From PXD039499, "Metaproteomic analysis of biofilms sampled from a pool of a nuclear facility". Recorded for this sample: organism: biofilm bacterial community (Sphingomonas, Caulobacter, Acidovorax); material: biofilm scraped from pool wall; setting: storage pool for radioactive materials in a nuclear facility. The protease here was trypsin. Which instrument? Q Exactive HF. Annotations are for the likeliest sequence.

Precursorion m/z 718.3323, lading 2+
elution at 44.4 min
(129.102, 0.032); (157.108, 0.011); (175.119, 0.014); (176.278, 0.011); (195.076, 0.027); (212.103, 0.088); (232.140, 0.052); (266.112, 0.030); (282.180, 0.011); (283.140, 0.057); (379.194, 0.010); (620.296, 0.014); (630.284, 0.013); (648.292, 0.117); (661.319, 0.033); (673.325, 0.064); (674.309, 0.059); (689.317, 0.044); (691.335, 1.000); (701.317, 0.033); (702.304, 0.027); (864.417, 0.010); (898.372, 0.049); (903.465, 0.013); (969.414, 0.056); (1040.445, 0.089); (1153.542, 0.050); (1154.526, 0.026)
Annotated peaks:
175.119  y1
232.140  y2
898.372  y8
969.414  y9
1040.445  y10
1153.542  y11
661.319  y13^2
212.103  b2
283.140  b3
157.108  y1-H2O
195.076  b2-NH3
266.112  b3-NH3
379.194  b4-NH3
282.180  PAL internal
Top candidate: NPALAAGESFMDGR
Probability correct: 0.99
Other candidates: -
PTMs: none | Elemental formula: C60H94N18O21S | Mass error: -4.3 ppm | Explained intensity: 28% | Cleavages seen: 8 of 13 | Order not fixed by the main ion series: G7-D12